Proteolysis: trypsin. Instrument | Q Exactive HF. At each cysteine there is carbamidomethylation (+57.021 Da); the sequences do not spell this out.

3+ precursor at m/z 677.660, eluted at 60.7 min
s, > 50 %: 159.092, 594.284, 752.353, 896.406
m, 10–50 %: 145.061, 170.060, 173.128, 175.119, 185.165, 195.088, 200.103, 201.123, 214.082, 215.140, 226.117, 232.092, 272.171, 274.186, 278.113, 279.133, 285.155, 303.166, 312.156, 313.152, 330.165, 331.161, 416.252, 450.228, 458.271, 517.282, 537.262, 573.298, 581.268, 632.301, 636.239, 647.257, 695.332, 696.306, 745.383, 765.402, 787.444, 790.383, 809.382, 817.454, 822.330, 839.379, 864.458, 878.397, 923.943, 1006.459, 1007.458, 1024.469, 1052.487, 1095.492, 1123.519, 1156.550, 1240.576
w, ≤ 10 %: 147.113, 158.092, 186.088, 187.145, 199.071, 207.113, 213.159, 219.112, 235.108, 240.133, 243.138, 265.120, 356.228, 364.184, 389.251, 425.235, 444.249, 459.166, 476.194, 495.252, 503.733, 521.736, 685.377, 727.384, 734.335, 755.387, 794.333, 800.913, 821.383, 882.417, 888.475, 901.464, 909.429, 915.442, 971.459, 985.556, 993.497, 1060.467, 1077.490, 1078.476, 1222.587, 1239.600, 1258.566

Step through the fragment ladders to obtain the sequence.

Precursor record: m/z 677.660 | charge 3+ | neutral mass 2029.958 Da.

From a start of water plus a proton (19.018), the y ions read from the C-terminal end:
y1 175.119: +156.101 = R
y(n) 450.228: +275.109 = a gap that may be F + Q, or M(+15.99) + Q (this step gives no order)
y(n) 537.262: +87.034 = S
y(n) 594.284: +57.022 = G
y(n) 695.332: +101.048 = T
y(n) 752.353: +57.021 = G
y(n) 839.379: +87.026 = S
y(n) 896.406: +57.027 = G
y(n) 1024.469: +128.063 = Q
y(n) 1095.492: +71.023 = A
y(n) 1258.566: +163.074 = Y
From the final y ion to the full peptide (MH+): 772.40 = residues left unassigned

With a proton (1.007) as the starting point, the b ladder from the N-terminus reads:
b2 145.061: +144.054 = a gap that may be G + S (this step gives no order)
b3 232.092: +87.031 = S
b4 331.161: +99.069 = V
b5 444.249: +113.088 = L/I

b 444.249 plus y 1258.566 differs from the neutral mass plus two protons by 329.16 = residues left unassigned

Combined: [144.054 Da]SVL[329.16 Da]YAQGSGTGS[275.109 Da]R. These steps give only the mass of each gap. L stands for leucine or isoleucine, which have the same mass.

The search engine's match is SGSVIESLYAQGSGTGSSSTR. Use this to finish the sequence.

- SG: calculated 144.053, observed 144.054
- ESL: calculated 329.159, observed 329.16
- SST: calculated 275.112, observed 275.109
Whole peptide: calculated 2029.955 Da, measured 2029.958.

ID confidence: high
What each peak is: 145.061: b2, 158.092: y1-17, 175.119: y1, 214.082: b3-18, 232.092: b3, 303.166: a4, 312.156: int. IES-18, 313.152: b4-18, 330.165: int. IES, 331.161: b4, 364.184: int. SLY, 416.252: a5, 444.249: b5, 450.228: y4, 503.733: y11-18^2, 537.262: y5, 594.284: y6, 695.332: y7, 734.335: y8-18, 752.353: y8, 755.387: b8-18, 839.379: y9, 878.397: y10-18, 896.406: y10, 1006.459: y11-18, 1024.469: y11, 1077.490: y12-18, 1078.476: y12-17, 1095.492: y12, 1258.566: y13
Apparently also in the isolation window: RYPGGSTAFDAVIDGTTM[+15.9949]R, 3+, precursor 677.66. Ions: 581.268: y5, 790.383: b8, 809.382: y7, 1123.519: b11, 1222.587: b12